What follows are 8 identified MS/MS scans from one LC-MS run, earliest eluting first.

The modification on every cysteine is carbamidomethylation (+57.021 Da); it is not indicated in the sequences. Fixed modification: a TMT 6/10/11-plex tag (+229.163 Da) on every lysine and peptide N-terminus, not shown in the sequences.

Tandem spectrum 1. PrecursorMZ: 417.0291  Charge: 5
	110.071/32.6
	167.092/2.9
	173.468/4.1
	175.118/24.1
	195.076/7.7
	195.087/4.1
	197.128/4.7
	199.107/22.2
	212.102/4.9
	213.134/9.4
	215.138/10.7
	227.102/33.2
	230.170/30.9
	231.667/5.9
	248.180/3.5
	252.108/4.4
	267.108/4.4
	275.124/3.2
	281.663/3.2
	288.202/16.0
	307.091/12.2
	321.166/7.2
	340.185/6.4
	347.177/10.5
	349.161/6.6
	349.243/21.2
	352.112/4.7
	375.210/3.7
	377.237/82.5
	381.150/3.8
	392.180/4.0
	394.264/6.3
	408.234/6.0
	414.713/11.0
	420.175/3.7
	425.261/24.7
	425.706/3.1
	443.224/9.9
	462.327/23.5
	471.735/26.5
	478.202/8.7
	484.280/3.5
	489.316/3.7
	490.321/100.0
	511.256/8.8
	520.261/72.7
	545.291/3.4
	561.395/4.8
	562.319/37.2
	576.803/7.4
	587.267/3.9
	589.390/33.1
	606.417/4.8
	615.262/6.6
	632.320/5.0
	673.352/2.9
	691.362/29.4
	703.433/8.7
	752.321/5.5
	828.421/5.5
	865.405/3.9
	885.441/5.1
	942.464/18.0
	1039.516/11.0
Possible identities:
#1 FIVNPELPGGHEHHLR | 99%
Backbone bonds with an ion: 14 of 15
Organism: Chaetomium thermophilum
Measured neutral mass: 2080.109 Da
Residues the ladder does not order: P5-E6
Ions assigned:
ion	m/z
y1	175.118
y2	288.202
y3	425.261
y3++	213.134
y4	562.319
y4++	281.663
y5	691.362
y6	828.421
y6++	414.713
y7	885.441
y7++	443.224
y8	942.464
y8++	471.735
y9	1039.516
y9++	520.261
y9+++	347.177
y10++	576.803
b1	377.237
b2	490.321
b3	589.390
b4	703.433
y3-NH3	408.234
y4-NH3	545.291
y5-H2O	673.352
y9-H2O++	511.256
y11-H2O++	632.320
a1	349.243
a2	462.327
a3	561.395
GH-CO internal	167.092
GH internal	195.087
PE-CO internal	199.107
NP internal	212.102
PE internal	227.102
GGH internal	252.108
HE internal	267.108
HH internal	275.124
PEL internal	340.185
PGGH internal	349.161
GGHE internal	381.150
PGGHE internal	478.202
PGGHEH internal	615.262
immonium H	110.071
intact tag	230.170

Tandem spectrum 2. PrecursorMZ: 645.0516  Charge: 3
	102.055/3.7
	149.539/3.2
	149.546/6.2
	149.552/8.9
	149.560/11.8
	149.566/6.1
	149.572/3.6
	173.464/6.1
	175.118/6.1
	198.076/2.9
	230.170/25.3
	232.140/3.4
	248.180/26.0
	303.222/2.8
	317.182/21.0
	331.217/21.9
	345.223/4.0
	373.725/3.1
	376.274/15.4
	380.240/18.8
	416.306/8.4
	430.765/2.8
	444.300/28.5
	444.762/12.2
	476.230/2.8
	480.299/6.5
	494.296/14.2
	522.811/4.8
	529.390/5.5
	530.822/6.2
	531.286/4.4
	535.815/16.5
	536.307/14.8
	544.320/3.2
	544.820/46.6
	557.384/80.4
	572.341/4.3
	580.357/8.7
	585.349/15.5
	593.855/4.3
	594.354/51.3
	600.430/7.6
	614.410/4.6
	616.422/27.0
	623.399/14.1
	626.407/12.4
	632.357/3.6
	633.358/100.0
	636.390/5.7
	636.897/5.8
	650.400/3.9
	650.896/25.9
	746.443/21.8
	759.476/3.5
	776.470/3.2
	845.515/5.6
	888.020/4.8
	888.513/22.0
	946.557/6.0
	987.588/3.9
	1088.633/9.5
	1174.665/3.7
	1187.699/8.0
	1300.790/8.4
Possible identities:
#1 KGDEVTVLPCK | 99%
Backbone bonds with an ion: 8 of 10
Organism: Chaetomium thermophilum
Measured neutral mass: 1932.133 Da
Residues the ladder does not order: K1-D3
Ions assigned:
ion	m/z
y1	376.274
y2	536.307
y3	633.358
y3++	317.182
y4	746.443
y4++	373.725
y5	845.515
y6	946.557
y8	1174.665
b3	759.476
b3++	380.240
b4	888.513
b4++	444.762
b5	987.588
b5++	494.296
b6	1088.633
b6++	544.820
b7	1187.699
b7++	594.354
b8	1300.790
b8++	650.896
b6-H2O++	535.815
b7-H2O++	585.349
immonium E	102.055
intact tag	230.170

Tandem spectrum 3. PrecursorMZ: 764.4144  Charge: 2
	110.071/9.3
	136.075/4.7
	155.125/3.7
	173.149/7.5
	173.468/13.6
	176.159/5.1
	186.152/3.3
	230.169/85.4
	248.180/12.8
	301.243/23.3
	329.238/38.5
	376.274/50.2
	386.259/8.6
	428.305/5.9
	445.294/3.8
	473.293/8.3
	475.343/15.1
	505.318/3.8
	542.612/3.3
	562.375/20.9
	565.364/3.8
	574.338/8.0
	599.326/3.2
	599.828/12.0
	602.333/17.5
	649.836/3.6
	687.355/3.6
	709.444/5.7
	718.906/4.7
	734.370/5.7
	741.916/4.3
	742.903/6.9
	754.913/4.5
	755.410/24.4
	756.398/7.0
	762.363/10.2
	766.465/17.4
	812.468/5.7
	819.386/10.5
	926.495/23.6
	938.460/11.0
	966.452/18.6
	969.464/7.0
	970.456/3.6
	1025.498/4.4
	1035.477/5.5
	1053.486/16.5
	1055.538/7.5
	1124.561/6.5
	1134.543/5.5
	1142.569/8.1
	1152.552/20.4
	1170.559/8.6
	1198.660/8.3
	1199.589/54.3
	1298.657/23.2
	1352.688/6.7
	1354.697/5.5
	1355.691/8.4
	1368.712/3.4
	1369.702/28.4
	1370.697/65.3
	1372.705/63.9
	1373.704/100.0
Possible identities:
#1 VGSECGFSVK | 99%
Backbone bonds with an ion: 9 of 9
Organism: Chaetomium thermophilum
Measured neutral mass: 1526.814 Da
Residues the ladder does not order: none
Ions assigned:
ion	m/z
y1	376.274
y2	475.343
y3	562.375
y4	709.444
y5	766.465
y6	926.495
y7	1055.538
y8	1142.569
y9	1199.589
b1	329.238
b2	386.259
b3	473.293
b4	602.333
b5	762.363
b6	819.386
b7	966.452
b8	1053.486
b9	1152.552
y8-H2O	1124.561
b8-H2O	1035.477
b9-H2O	1134.543
a1	301.243
a3	445.294
a4	574.338
a5	734.370
a7	938.460
prec-H2O++	755.410
intact tag	230.169

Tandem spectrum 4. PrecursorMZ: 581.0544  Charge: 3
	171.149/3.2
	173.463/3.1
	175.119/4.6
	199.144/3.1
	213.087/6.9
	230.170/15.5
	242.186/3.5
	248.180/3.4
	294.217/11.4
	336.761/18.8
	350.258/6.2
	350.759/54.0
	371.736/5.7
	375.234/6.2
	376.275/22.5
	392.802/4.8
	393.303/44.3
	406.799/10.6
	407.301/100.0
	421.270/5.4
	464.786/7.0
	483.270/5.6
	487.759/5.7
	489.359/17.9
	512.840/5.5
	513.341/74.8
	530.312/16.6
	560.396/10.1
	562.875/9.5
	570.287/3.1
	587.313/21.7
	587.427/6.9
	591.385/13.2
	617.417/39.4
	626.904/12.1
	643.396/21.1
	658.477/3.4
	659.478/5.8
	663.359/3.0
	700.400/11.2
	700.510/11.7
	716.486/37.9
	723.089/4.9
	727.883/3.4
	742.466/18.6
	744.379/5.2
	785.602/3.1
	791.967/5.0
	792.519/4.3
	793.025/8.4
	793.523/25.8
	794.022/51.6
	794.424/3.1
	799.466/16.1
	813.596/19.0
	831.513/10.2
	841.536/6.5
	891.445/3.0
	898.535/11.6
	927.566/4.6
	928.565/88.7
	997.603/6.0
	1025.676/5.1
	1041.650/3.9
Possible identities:
#1 KLIPDVGALK | 99%
Backbone bonds with an ion: 9 of 9
Organism: Chaetomium thermophilum
Measured neutral mass: 1740.141 Da
Residues the ladder does not order: none
Ions assigned:
ion	m/z
y1	376.275
y2	489.359
y3	560.396
y4	617.417
y5	716.486
y6	831.513
y7	928.565
y7++	464.786
y8	1041.650
b1	587.427
b1++	294.217
b2	700.510
b2++	350.759
b3	813.596
b3++	407.301
b5	1025.676
b5++	513.341
b6++	562.875
b7++	591.385
b8++	626.904
a3	785.602
PD internal	213.087
intact tag	230.170

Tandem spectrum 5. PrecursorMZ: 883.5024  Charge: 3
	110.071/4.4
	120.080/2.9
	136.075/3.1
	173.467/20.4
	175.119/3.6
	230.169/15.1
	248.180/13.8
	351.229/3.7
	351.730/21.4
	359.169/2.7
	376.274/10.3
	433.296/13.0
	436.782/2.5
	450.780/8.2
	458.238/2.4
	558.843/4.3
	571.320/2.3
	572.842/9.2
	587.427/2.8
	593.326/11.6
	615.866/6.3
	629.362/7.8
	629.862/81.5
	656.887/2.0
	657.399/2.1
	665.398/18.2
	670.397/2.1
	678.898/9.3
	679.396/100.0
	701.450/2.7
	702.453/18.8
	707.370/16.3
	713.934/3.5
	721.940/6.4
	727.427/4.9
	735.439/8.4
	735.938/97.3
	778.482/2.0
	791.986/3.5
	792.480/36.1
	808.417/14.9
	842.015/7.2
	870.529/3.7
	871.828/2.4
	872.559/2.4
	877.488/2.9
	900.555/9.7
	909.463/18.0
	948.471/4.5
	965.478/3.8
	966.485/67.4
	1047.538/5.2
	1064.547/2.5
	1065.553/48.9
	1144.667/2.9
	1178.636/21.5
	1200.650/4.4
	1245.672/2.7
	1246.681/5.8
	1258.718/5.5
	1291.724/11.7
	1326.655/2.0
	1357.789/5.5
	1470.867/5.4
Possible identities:
#1 KDPTPFNVLIVGTTNCGK | 99%
Backbone bonds with an ion: 15 of 17
Organism: Chaetomium thermophilum
Measured neutral mass: 2647.485 Da
Residues the ladder does not order: P3-T4, P5-F6
Ions assigned:
ion	m/z
y1	376.274
y2	433.296
y3	593.326
y4	707.370
y5	808.417
y6	909.463
y7	966.485
y8	1065.553
y9	1178.636
y10	1291.724
b1	587.427
b2	702.453
b2++	351.730
b4	900.555
b4++	450.780
b6	1144.667
b6++	572.842
b7	1258.718
b7++	629.862
b8	1357.789
b8++	679.396
b9	1470.867
b9++	735.938
b10++	792.480
b11++	842.015
b12++	870.529
y7-H2O	948.471
y8-H2O	1047.538
b8-H2O++	670.397
b9-NH3++	727.427
a4	872.559
PFN internal	359.169
PFNV internal	458.238
PFNVL internal	571.320
immonium F	120.080
intact tag	230.169

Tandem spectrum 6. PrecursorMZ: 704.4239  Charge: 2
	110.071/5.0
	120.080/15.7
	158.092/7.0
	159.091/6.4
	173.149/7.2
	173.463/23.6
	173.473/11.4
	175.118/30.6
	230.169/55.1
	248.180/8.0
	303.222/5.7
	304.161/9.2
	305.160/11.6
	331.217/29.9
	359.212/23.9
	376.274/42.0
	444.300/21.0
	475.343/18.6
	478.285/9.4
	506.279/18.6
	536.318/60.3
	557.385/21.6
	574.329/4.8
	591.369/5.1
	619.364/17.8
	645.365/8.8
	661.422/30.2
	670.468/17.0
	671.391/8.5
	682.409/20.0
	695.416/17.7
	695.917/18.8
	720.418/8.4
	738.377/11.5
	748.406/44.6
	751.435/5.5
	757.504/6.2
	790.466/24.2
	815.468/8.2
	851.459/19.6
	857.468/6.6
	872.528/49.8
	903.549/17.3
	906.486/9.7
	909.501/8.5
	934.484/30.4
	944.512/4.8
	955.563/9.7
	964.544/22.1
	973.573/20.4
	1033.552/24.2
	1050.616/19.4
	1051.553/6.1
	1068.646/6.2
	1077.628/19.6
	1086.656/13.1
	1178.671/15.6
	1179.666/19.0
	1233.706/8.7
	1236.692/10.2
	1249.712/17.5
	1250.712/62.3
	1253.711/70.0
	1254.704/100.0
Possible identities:
#1 TLILSDTLFR | 99%
Backbone bonds with an ion: 9 of 9
Organism: Chaetomium thermophilum
Measured neutral mass: 1406.833 Da
Residues the ladder does not order: none
Ions assigned:
ion	m/z
y1	175.118
y4	536.318
y6	738.377
y7	851.459
y8	964.544
y9	1077.628
b1	331.217
b2	444.300
b3	557.385
b4	670.468
b5	757.504
b6	872.528
b7	973.573
b8	1086.656
y1-NH3	158.092
y2-NH3	305.160
b7-H2O	955.563
b8-H2O	1068.646
a1	303.222
prec-H2O++	695.416
immonium F	120.080
intact tag	230.169
prec-H2O++ iso1	695.917
Likely co-fragmented peptide: EFLEWVK, 2+, precursor 704.91. Ions: y1 376.274, y2 475.343, b2 506.279, b3 619.364, y3 661.422, b4 748.406, y4 790.466, y5 903.549, b5 934.484, b6 1033.552, y6 1050.616

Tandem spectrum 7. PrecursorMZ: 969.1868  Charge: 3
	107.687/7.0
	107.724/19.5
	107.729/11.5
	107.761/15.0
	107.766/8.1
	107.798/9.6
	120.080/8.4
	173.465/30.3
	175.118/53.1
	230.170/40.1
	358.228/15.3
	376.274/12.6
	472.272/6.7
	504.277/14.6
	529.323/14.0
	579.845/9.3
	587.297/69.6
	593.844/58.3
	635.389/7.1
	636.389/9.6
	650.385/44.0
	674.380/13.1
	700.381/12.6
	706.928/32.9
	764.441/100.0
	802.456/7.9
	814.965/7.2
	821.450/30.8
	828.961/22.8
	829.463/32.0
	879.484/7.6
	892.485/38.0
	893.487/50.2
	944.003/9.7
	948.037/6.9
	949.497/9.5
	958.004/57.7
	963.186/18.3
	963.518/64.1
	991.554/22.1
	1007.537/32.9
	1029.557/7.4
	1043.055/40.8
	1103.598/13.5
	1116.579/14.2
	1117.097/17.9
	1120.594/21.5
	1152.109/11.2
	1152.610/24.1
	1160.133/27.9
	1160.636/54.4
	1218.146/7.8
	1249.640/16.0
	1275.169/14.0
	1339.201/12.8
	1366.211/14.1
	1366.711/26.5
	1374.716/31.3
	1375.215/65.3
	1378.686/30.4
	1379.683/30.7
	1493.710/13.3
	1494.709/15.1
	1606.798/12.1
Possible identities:
#1 QNDIKEILDEEEVAFAVTLDR | 99%
Backbone bonds with an ion: 18 of 20
Organism: Chaetomium thermophilum
Measured neutral mass: 2904.539 Da
Residues the ladder does not order: T18-D20
Ions assigned:
ion	m/z
y1	175.118
y4	504.277
y6	674.380
y7	821.450
y8	892.485
y9	991.554
y10	1120.594
y11	1249.640
y12	1378.686
y13	1493.710
y14	1606.798
y17++	1103.598
y18++	1160.133
b1	358.228
b2	472.272
b3	587.297
b4	700.381
b5++	529.323
b6++	593.844
b7++	650.385
b8++	706.928
b9++	764.441
b10++	828.961
b11++	893.487
b12++	958.004
b13++	1007.537
b14++	1043.055
b16++	1152.109
b20++	1366.211
b12-NH3++	949.497
prec-H2O+++	963.186
prec-NH3+++	963.518
immonium F	120.080
intact tag	230.170
b10++ iso1	829.463
b16++ iso1	1152.610
y18++ iso1	1160.636
b20++ iso1	1366.711
y12 iso1	1379.683
y13 iso1	1494.709

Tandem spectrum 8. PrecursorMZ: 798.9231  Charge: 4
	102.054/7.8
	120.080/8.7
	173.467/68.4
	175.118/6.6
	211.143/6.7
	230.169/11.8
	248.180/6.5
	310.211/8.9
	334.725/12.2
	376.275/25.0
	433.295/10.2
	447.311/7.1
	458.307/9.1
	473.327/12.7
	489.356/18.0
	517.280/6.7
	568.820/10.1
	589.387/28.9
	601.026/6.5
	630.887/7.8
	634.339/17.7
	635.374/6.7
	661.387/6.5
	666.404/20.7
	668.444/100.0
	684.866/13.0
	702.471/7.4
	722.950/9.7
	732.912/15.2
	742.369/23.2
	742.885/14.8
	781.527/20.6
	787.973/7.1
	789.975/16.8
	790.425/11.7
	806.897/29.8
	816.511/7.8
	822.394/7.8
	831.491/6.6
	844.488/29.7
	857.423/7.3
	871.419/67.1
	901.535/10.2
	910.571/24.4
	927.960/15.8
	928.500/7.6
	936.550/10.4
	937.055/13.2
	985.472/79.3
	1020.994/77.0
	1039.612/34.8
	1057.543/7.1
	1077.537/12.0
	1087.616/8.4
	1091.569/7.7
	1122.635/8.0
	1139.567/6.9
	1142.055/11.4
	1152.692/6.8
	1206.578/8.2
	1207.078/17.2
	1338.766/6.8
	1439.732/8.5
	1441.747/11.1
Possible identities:
#1 ATDFDKMTDEEIDALEELPLVIAR | 99%
Backbone bonds with an ion: 15 of 23
Organism: Chaetomium thermophilum
Measured neutral mass: 3191.663 Da
Residues the ladder does not order: A1-D3, F4-K6, D9-E10, P19-L20, V21-A23
Ions assigned:
ion	m/z
y1	175.118
y4	458.307
y6	668.444
y6++	334.725
y7	781.527
y8	910.571
y9	1039.612
y10	1152.692
y12	1338.766
b3	517.280
b6++	568.820
b7++	634.339
b8++	684.866
b10++	806.897
b11++	871.419
b12++	927.960
b13++	985.472
b14++	1020.994
b15++	1077.537
b16++	1142.055
b17++	1206.578
LP internal	211.143
PLV internal	310.211
immonium E	102.054
immonium F	120.080
intact tag	230.169
b17++ iso1	1207.078

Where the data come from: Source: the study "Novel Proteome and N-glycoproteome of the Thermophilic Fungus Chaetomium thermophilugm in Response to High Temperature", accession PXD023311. Sample from Thermochaetoides thermophila. Experimental condition: strain: CGMCC 3.17990; material: mycelium; medium: CCM medium; time: 3 days growth; temperature: 30, 50 and 55 °C mixed in one TMT set; fraction: 7. Proteolytic enzyme: trypsin. Instrument: Q Exactive Plus, HCD.